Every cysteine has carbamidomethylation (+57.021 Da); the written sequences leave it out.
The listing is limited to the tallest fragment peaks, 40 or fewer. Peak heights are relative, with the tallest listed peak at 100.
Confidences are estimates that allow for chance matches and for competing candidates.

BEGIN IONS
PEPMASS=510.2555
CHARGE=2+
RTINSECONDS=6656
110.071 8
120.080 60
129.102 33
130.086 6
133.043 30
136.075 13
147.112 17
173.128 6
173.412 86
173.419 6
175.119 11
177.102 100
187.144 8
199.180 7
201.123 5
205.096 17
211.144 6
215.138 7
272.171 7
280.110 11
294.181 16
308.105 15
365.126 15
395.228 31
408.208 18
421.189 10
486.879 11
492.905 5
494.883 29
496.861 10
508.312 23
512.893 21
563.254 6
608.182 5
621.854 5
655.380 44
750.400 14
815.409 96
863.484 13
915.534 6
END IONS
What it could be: {"GFCFITFK": "almost certain"}
Mods: only the fixed ones; Precursor mass error: +1.8 ppm; Bond coverage: 6 of 7; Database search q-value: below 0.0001; Source protein: Heterogeneous nuclear ribonucleoprotein D0 (HNRNPD, Q14103); Residues: 224-231; Precursor neutral mass: 1018.496 Da; Stretches of unproven order: G1-F2
Identified fragments: 177.102 [a2] | 815.409 [y6] | 120.080 [F immonium] | 655.380 [y5] | 129.102 [y1-H2O] | 395.228 [y3] | 133.043 [C(cam) immonium] | 508.312 [y4] | 408.208 [y6(2+)] | 147.112 [y1] | 205.096 [b2] | 294.181 [y2] | 365.126 [b3] | 308.105 [int(FC)] | 280.110 [int(FC-CO)] | 421.189 [int(CFI)] | 187.144 [int(IT-CO)] | 215.138 [int(IT)] | 130.086 [y1-NH3]

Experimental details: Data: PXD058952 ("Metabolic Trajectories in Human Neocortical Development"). This sample is of Homo sapiens origin. The digest was prepared with trypsin. Fragment spectra were generated by HCD and measured on Orbitrap Fusion.